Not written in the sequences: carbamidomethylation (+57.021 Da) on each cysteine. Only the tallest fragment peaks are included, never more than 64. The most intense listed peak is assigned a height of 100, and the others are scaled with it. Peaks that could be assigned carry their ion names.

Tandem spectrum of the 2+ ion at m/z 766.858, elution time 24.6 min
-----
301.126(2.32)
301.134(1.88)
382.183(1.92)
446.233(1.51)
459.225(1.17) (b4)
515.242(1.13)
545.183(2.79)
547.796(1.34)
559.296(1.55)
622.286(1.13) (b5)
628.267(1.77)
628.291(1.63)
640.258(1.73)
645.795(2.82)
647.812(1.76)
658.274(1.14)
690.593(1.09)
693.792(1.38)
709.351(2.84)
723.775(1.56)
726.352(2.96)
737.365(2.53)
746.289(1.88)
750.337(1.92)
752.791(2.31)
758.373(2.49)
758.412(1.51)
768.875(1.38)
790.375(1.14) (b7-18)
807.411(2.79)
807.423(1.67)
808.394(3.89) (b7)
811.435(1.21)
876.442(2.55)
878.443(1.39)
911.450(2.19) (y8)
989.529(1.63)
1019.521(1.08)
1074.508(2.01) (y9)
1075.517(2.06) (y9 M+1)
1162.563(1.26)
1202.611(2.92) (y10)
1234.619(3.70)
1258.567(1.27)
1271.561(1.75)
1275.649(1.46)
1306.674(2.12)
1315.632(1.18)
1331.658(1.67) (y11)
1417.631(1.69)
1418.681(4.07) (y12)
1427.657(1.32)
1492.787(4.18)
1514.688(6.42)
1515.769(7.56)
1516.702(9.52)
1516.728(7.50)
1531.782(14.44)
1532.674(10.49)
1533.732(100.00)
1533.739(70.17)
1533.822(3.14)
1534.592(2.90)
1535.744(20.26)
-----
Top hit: NSEKYSVSSFQEK 90%
PTMs: none; Chemical formula: C66H101N17O25; Monoisotopic mass: 1531.7155 Da; Matched intensity: 6%; Backbone bonds with an ion: 6 of 12; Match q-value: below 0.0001; From protein: T9SS C-terminal target domain-containing protein (D1632_13315, A0A3M7L9C6); Organism: Chryseobacterium nematophagum; Measured neutral mass: 1531.701 Da; Residues the ladder does not order: S6-V7, S8-K13
Apparently also in the isolation window: DADDQIEESDRIK, 2+, precursor 767.37. Ions: b5 545.183, b6 658.274, y7 876.442, y8 989.529

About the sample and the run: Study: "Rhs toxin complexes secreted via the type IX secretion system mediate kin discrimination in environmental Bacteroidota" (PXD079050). This sample is of Chryseobacterium nematophagum origin. Proteins were proteolysed with trypsin. MS used: timsTOF HT.